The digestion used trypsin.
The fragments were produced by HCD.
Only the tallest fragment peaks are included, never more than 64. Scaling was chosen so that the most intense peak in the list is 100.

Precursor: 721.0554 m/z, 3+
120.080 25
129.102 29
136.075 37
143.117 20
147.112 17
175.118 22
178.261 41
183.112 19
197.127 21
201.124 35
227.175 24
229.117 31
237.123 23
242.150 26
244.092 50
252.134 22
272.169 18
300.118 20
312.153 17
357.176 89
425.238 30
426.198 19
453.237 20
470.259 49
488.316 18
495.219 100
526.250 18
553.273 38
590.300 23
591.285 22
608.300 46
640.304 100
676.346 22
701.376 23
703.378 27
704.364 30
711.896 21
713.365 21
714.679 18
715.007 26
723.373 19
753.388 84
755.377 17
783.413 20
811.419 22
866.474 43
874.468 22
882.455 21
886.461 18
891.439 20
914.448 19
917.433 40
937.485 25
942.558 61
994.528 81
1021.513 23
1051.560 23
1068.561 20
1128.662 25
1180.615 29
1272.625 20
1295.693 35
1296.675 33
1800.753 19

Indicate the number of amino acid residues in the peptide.
Residue count: 20.

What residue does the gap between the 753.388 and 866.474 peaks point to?
The gap comes to 113.086. The residue that fits is leucine or isoleucine (L/I), residue mass 113.084.

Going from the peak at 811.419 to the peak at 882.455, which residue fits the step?
For a gap of 71.036, the match is alanine (A), with residue mass 71.037.

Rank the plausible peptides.
DKIPDLEAVSVGAILSSYQR
Estimated confidence: almost certain

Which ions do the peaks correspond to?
{"imm(Y)": 136.08, "y1": 175.12, "internal GAI": 242.15, "internal PDLEA": 526.25, "y4": 553.27, "y5": 640.30, "y6": 753.39, "b7": 811.42, "y7": 866.47, "b8": 882.46, "y9": 994.53, "b10": 1068.56, "y11": 1180.62, "b13": 1295.69}